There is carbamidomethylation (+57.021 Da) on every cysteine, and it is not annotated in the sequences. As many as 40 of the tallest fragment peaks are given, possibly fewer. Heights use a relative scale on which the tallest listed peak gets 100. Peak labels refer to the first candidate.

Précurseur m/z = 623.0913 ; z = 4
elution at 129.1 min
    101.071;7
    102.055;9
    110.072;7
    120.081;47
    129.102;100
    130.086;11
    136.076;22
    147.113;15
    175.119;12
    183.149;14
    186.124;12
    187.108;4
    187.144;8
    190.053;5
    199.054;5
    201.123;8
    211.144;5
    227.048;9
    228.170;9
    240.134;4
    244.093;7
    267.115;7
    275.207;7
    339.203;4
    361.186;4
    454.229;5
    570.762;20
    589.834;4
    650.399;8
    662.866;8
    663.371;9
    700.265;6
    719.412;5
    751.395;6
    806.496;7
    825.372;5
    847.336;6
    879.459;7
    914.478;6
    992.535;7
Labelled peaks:
| m/z | ion |
|---|---|
| 147.113 | y1 |
| 275.207 | y2 |
| 751.395 | y6 |
| 879.459 | y7 |
| 992.535 | y8 |
| 662.866 | y11++ |
| 719.412 | y12++ |
| 228.170 | b2 |
| 129.102 | y1-H2O |
| 130.086 | y1-NH3 |
| 211.144 | b2-NH3 |
| 663.371 | b6-H2O |
| 339.203 | int(PLQ) |
| 454.229 | int(PLQD) |
| 101.071 | imm. Q |
| 102.055 | imm. E |
| 120.081 | imm. F |
Plausible peptides: {"VKPLQDQNELFGKIQAEFEKK": "90%"}
Elemental formula: C113H181N29O34
Precursor error: +1.4 ppm
Bonds covered: 8 of 20
Protein: Splicing factor 3A subunit 3 (SF3A3, Q12874)
Species: Homo sapiens
Observed mass: 2488.336 Da
Stretches of unproven order: V1-K2, P3-E9, F11-K13, A16-E19

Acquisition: This sample is of Homo sapiens origin. The sample: material: peripheral blood mononuclear cells; treatment: untreated control; extract: nuclear proteins; method: Q Exactive LC-MS/MS. Proteins were cut into peptides with trypsin. MS2 fragmentation method: HCD.